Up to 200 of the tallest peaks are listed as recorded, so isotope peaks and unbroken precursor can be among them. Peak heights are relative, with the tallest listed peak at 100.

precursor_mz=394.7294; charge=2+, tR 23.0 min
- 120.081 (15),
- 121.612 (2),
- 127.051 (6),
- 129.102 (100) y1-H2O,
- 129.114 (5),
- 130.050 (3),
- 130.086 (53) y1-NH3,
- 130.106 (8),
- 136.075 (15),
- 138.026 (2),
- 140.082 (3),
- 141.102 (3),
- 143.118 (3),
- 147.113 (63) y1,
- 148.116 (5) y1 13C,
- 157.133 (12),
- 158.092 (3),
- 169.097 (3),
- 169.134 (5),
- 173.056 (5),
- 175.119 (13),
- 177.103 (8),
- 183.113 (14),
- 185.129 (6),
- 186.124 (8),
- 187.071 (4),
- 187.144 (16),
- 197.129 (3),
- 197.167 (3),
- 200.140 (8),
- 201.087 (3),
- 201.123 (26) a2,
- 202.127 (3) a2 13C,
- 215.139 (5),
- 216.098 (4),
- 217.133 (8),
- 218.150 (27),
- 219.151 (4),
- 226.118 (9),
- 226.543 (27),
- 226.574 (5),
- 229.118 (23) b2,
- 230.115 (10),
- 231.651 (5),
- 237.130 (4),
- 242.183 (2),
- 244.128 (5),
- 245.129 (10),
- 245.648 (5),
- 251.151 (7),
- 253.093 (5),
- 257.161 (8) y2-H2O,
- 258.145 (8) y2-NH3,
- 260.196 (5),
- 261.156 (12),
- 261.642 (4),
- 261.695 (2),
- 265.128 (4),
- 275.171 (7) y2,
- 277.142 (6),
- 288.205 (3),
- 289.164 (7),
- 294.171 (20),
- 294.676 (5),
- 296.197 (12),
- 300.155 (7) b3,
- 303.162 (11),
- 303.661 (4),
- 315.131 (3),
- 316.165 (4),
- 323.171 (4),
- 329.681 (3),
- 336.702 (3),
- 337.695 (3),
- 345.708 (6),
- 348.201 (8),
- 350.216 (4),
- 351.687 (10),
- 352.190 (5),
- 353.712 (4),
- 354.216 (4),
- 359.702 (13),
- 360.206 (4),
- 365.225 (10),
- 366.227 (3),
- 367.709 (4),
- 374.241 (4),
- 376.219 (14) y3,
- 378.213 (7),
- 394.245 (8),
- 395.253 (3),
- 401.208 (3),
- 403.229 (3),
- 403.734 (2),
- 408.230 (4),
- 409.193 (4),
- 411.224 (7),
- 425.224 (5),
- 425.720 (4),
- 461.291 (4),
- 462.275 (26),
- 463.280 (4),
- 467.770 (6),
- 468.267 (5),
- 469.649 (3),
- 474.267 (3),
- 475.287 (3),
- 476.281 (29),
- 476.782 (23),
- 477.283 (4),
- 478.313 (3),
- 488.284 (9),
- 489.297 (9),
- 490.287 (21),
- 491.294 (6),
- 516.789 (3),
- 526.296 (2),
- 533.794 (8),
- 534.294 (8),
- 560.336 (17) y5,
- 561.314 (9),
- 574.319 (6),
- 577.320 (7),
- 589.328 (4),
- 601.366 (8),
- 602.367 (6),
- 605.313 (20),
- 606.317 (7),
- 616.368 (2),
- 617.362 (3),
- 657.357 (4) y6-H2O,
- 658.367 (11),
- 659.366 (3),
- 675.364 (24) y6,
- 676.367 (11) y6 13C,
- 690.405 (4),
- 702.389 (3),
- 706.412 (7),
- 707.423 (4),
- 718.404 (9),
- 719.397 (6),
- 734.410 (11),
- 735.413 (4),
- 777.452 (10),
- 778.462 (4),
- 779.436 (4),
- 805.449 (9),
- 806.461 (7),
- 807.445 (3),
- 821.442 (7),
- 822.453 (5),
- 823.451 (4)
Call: LDALTQK
Reliability: 0.99
Chemical formula: C34H61N9O12
Precursor error: +0.4 ppm
Cleavages seen: 6 of 6
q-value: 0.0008
Protein's organism: Fervidobacterium pennivorans
Neutral mass: 787.444 Da
Probable co-eluting peptide: KVHLLNTINK, charge 3, m/z 393.91; its peaks: 261.156 -> y2, 374.241 -> y3, 475.287 -> y4, 478.313 -> b4, 589.328 -> y5

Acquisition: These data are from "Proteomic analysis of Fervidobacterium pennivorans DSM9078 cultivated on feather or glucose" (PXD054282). Sample: Fervidobacterium pennivorans DSM 9078. Sample conditions: strain: DSM 9078; genome: CP003260. Protease for the digest: trypsin. The mass spectrometer was Orbitrap Exploris 480.